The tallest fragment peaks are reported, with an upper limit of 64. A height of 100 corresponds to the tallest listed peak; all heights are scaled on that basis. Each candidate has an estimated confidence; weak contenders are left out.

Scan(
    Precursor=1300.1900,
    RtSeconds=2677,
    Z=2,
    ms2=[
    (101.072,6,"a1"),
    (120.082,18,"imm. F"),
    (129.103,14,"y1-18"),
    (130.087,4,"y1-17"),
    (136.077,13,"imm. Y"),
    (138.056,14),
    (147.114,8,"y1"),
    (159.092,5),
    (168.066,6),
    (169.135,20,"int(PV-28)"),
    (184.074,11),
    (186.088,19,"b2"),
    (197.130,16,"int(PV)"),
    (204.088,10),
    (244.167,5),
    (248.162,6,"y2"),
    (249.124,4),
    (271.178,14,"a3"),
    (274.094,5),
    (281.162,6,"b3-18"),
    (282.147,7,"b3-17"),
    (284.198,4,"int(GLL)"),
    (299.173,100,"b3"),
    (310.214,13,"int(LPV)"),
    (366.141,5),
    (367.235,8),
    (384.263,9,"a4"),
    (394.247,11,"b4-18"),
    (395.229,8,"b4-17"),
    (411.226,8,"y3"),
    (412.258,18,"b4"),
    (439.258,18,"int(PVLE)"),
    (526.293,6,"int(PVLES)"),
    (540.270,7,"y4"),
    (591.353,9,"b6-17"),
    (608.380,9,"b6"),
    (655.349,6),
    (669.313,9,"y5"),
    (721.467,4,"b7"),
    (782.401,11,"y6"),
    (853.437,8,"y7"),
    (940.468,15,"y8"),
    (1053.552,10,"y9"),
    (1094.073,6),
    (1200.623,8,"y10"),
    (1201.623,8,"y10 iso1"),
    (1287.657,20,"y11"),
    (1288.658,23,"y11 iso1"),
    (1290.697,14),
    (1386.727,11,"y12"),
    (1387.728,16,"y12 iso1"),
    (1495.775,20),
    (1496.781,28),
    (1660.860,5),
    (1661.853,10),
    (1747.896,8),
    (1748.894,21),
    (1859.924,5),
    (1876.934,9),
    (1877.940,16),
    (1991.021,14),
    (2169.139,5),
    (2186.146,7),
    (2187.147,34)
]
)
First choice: QGLLPVLESFKVSFLSALEEYTK picked at isotope +1 (0.90)
Mods: none
Chemical formula: C122H192N26O36
Share of listed intensity explained: 65%
Bond coverage: 17 of 22
From protein: Apolipoprotein A-I (APOA1, P02647)
Residues: 240-262
Precursor neutral mass: 2598.365 Da (M+1 peak)
Residues whose order the peaks leave open: Q1-G2, P5-V6, E8-K11

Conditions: Sample organism: Homo sapiens. Conditions of this sample: material: blood plasma; clinical group: obesity; extract: undepleted plasma digest. The protease here was trypsin. The spectra were recorded with HCD fragmentation.